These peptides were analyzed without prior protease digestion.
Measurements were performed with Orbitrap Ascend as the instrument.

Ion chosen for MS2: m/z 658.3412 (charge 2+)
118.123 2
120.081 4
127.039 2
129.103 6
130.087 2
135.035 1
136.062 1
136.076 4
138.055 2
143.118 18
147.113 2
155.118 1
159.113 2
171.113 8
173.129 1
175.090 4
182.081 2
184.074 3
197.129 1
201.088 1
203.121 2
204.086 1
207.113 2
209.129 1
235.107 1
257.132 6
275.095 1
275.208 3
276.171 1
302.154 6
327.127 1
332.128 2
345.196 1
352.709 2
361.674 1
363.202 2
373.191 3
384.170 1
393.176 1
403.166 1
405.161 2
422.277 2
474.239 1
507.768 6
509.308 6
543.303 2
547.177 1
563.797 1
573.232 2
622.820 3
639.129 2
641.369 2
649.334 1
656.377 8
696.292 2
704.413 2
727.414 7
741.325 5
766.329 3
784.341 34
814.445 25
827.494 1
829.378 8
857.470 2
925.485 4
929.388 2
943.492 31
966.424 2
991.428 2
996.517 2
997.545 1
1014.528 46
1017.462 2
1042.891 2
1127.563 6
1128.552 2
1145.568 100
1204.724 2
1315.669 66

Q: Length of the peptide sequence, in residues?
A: 12 residues.

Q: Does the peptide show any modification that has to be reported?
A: Modifications to report: none.

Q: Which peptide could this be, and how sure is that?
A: {"AVMAESAFSFKK": "confident"}

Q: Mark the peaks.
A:
120.08,Imm-F
129.10,y1-H2O+
130.09,y1-NH3+
143.12,a2+
147.11,y1+
171.11,b2+
201.09,int AE
207.11,int FS-CO
235.11,int FS
275.21,y2+
276.17,int FK
302.15,b3+
332.13,int MAE
345.20,a4+
363.20,int SFK
373.19,b4+
393.18,int SAFS
422.28,y3+
507.77,y9++
509.31,y4+
622.82,y11++
649.33,prec-H2O++
656.38,y5+
727.41,y6+
814.45,y7+
925.49,y8-H2O+
943.49,y8+
996.52,y9-H2O+
1014.53,y9+
1127.56,y10-H2O+
1145.57,y10+
1315.67,prec+

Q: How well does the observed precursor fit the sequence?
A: By calculation the m/z is 658.3394, which means an error of +2.8 ppm.

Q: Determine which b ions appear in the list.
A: b2, b3 and b4.

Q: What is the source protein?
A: COP9 signalosome complex subunit 8 (COPS8, Q99627), residues 4 to 15.

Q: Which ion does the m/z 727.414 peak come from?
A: m/z 727.414 represents y6+, namely the last 6 residues (AFSFKK), charge 1+.